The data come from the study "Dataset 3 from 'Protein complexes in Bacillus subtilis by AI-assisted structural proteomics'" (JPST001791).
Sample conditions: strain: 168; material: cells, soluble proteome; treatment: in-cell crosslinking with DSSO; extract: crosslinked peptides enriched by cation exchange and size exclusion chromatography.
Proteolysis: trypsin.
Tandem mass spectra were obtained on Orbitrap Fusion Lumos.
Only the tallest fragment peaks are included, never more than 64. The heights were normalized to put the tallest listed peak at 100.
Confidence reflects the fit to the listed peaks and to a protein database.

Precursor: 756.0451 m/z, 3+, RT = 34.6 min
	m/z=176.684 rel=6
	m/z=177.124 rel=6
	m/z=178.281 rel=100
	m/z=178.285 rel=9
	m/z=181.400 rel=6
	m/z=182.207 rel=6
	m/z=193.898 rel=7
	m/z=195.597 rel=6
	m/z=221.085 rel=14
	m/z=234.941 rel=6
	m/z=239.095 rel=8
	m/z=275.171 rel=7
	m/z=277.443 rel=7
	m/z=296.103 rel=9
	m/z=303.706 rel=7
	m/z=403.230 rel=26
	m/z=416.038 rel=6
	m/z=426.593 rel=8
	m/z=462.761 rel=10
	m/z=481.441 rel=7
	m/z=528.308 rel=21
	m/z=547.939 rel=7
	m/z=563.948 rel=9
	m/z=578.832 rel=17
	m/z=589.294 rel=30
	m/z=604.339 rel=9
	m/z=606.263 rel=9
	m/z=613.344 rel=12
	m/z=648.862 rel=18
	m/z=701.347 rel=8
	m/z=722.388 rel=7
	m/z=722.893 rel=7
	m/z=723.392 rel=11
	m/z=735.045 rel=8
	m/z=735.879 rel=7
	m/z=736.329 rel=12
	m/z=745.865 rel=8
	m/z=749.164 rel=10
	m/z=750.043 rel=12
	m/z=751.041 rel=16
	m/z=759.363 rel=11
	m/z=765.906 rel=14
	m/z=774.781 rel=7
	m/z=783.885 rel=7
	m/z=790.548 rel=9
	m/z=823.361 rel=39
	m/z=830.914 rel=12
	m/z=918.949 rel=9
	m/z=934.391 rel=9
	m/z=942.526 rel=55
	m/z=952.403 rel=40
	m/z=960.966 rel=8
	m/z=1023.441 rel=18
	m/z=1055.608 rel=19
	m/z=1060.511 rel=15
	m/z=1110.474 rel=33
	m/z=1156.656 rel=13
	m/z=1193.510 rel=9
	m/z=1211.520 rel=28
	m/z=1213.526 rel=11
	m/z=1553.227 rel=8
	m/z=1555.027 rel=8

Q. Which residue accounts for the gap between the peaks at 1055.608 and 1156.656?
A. A gap of 101.048 fits threonine (T), residue mass 101.048.

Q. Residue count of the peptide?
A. The peptide is 22 residues long.

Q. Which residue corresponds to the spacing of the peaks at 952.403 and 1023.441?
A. The separation is 71.038, consistent with alanine (A) at residue mass 71.037.

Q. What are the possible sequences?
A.
#1 KILSESGLNITSAESM[Oxidation]ADGAQK 99%

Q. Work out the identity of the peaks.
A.
275.171 → y2
403.230 → y4
462.761 → b9-H2O++
528.308 → b10++
578.832 → b11++
589.294 → y6
606.263 → y12++
613.344 → b12-H2O++
648.862 → b13-H2O++
722.388 → b14++
722.893 → b14++ isotope
723.392 → b14++ 2nd isotope
736.329 → y7
750.043 → precursor-H2O+++
759.363 → y8-CH4SO
765.906 → b15++
823.361 → y8
830.914 → b16-NH3++
934.391 → y9-H2O
942.526 → b9
952.403 → y9
960.966 → b19++
1023.441 → y10
1055.608 → b10
1060.511 → b21++
1110.474 → y11
1156.656 → b11
1193.510 → y12-H2O
1211.520 → y12